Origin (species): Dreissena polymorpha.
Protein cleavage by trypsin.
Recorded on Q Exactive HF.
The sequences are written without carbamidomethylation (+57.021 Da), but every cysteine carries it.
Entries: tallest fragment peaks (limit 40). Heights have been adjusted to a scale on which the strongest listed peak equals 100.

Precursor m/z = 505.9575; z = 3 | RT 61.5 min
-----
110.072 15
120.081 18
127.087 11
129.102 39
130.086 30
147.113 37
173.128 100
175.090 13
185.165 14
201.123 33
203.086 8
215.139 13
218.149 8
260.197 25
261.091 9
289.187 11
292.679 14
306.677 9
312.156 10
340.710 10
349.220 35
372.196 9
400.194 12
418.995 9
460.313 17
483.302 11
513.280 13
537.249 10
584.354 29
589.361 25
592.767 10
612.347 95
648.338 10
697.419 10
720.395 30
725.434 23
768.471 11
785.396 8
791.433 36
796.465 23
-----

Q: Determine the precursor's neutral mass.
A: With 1.00728 as the proton mass, (m/z − 1.00728) × 3 = 1514.851 Da.

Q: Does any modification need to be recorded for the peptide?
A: No, none.

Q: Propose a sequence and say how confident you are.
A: VLRNELAIESMLK (near certain, 99%)

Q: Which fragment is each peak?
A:
y1-18	129.102
y1-17	130.086
y1	147.113
a2	185.165
y2	260.197
b5(2+)	306.677
int RNE	400.194
b4	483.302
int LRNE	513.280
a5	584.354
b5	612.347
y6	720.395
b6	725.434
a7	768.471
y7	791.433
b7	796.465